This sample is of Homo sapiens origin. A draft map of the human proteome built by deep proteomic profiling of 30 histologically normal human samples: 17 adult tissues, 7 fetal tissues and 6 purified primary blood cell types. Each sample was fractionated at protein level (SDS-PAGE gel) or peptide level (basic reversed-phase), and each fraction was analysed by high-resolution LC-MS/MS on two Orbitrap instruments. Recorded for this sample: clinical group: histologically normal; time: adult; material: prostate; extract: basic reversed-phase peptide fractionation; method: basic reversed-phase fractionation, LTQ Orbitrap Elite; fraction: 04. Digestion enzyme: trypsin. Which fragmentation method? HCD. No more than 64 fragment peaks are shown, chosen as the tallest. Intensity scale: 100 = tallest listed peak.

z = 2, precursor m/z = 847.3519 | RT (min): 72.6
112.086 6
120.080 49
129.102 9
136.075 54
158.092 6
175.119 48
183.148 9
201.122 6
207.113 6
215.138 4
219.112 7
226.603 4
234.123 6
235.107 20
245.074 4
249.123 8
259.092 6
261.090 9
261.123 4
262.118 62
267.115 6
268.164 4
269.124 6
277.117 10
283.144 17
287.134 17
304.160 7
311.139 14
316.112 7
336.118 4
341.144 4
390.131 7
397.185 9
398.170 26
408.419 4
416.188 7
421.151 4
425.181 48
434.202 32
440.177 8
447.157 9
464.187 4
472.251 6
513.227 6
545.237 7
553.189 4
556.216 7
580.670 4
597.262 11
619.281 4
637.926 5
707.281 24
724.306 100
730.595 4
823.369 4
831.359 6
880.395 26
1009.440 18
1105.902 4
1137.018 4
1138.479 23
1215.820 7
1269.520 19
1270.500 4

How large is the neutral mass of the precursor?
1692.689 Da. Working: subtract the proton mass 1.00728 from the m/z, then multiply by 2.

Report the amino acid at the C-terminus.
Arginine, R.

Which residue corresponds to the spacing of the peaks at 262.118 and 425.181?
The interval measures 163.063 and matches tyrosine (Y), residue mass 163.063.

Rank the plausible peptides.
#1 (carb)-AFYMEEGVPYC(cam)ER (0.99)

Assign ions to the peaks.
175.119: y1
304.160: y2
464.187: y3
724.306: y5
823.369: y6
880.395: y7
1009.440: y8
1138.479: y9
1269.520: y10
262.118: b2
425.181: b3
556.216: b4
158.092: y1-NH3
287.134: y2-NH3
707.281: y5-NH3
234.123: a2
397.185: a3
259.092: int EE
261.090: int ME
261.123: int PY
283.144: int FY-CO
311.139: int FY
316.112: int EEG
390.131: int MEE
421.151: int PYC(cam)
112.086: imm. R-NH3
120.080: imm. F
136.075: imm. Y

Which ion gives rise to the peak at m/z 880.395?
You are looking at y7 at m/z 880.395, which corresponds to the last 7 residues (GVPYCER), charge 1+.

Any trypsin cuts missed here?
Count: 0.